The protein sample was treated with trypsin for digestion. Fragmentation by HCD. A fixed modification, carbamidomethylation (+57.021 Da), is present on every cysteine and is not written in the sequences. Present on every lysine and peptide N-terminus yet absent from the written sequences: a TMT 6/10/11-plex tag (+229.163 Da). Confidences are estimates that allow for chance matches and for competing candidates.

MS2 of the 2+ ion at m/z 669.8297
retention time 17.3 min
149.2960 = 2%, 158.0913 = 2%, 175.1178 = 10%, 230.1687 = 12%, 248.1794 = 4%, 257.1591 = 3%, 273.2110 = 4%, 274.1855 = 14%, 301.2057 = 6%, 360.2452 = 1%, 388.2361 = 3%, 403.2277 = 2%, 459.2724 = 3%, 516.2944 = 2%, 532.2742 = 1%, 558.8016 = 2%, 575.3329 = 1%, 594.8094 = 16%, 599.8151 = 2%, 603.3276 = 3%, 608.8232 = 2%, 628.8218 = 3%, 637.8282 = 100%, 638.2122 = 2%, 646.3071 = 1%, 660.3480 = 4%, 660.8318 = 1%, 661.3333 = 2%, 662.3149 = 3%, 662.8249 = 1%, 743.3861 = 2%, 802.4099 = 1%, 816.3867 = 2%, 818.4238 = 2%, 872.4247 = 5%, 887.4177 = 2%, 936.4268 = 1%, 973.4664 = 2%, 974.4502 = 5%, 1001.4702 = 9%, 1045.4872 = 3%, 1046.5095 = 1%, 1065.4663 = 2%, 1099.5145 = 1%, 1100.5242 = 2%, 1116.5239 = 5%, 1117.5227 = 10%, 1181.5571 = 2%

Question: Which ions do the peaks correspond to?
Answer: 175.1178 y1 +R, 274.1855 y2 +V, 403.2277 y3 +E, 532.2742 y4 +E, 301.2057 b1 +A, 388.2361 b2 +S, 459.2724 b3 +A, 516.2944 b4 +G, 603.3276 b5 +S, 660.3480 b6 +G, 936.4268 b8 +M[Oxidation]E, 1065.4663 b9 +E, 158.0913 y1-NH3, 257.1591 y2-NH3, 887.4177 y9-CH4SO, 974.4502 y10-CH4SO, 743.3861 b7-CH4SO, 872.4247 b8-CH4SO, 1001.4702 b9-CH4SO, 273.2110 a1, 360.2452 a2, 575.3329 a5, 637.8282 prec-CH4SO++, 230.1687 intact tag

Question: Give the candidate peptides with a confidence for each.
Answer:
1) ASAGSGM[Oxidation]EEVR: 99%

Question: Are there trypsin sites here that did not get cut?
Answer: Missed sites: 0.

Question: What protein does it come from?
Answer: Transmembrane protein 47 (TMEM47, Q9BQJ4, Homo sapiens), residues 2 to 12 (other genes whose proteins hold it: 1).

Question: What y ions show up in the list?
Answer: y1, y2, y3 and y4.